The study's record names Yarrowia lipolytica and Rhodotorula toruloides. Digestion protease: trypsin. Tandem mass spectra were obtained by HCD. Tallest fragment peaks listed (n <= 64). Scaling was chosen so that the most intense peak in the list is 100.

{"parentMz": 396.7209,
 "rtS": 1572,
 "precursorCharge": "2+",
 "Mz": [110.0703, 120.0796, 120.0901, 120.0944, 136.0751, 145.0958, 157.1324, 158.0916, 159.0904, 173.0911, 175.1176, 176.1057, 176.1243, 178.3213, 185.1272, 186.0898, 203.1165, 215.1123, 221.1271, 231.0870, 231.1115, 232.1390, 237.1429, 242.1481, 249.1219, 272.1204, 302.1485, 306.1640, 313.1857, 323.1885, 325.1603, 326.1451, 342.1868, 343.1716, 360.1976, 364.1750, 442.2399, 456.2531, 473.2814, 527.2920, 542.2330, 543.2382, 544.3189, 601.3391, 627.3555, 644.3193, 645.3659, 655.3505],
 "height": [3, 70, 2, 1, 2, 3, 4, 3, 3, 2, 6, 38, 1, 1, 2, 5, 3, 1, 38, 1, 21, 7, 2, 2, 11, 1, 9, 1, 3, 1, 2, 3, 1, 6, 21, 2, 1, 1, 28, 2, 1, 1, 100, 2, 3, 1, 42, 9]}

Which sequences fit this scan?
FTAIQGR
Estimated confidence: 99%

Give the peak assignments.
immonium F at 120.0796; int(TA-28) at 145.0958; int(AI-28) at 157.1324; y1-17 at 158.0916; int(TA) at 173.0911; y1 at 175.1176; int(AI) at 185.1272; y2-17 at 215.1123; a2 at 221.1271; b2-18 at 231.1115; y2 at 232.1390; y4(2+) at 237.1429; int(IQ) at 242.1481; b2 at 249.1219; b3-18 at 302.1485; int(AIQ) at 313.1857; y6(2+) at 323.1885; y3-18 at 342.1868; y3-17 at 343.1716; y3 at 360.1976; y4-17 at 456.2531; y4 at 473.2814; y5-17 at 527.2920; y5 at 544.3189; y6-18 at 627.3555; y6 at 645.3659

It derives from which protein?
Chitin synthase (FGENESH: predicted gene_6.420, A0A0K3CGD5, Rhodotorula toruloides), residues 495 to 501 (not unique: other genes encoding it, 3).